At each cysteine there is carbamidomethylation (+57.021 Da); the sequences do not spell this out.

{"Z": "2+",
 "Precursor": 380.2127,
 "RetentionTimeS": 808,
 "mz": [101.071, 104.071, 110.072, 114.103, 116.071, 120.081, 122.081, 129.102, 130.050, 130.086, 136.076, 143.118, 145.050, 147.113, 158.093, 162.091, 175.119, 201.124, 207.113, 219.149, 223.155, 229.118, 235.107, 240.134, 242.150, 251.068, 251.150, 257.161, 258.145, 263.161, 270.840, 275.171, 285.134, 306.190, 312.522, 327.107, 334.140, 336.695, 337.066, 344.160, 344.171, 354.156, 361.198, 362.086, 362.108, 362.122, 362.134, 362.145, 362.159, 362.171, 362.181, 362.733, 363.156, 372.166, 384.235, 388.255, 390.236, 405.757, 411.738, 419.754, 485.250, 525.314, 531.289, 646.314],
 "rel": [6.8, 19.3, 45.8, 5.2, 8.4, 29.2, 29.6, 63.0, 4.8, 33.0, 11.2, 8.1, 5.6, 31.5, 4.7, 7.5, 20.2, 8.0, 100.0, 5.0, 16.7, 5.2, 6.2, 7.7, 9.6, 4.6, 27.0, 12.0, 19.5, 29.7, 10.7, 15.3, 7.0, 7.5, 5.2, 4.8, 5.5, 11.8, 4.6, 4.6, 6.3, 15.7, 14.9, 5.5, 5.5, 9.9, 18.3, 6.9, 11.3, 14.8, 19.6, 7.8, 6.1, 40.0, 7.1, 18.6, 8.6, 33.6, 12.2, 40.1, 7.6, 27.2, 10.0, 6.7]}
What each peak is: y_1 147.113 | y_3 275.171 | y_4 388.255 | y_5 525.314 | y_5++ 263.161 | b_2 235.107 | b_3 372.166 | b_4 485.250 | y_1-H2O 129.102 | y_1-NH3 130.086 | y_3-H2O 257.161 | y_3-NH3 258.145 | b_3-H2O 354.156 | a_2 207.113 | a_3 344.171 | int. HL-CO 223.155 | int. LAG 242.150 | int. HL 251.150 | imm(H) 110.072 | imm(F) 120.081
Candidate: FSHLAGK
Confidence in the match: 0.85
Modified residues: none | Monoisotopic mass: 758.4075 Da | Matched intensity: 54% | Backbone bonds with an ion: 4 of 6 | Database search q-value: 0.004 | Neutral mass: 758.411 Da | Specificity: one end was not made by the enzyme | Order not shown by the fragments: F1-S2, A5-G6

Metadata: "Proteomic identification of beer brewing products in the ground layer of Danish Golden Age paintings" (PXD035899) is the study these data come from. Experimental condition: material: painting ground layer (canvas). For digestion, trypsin was used. Peptides were fragmented with HCD and the spectra were recorded on Q Exactive HF.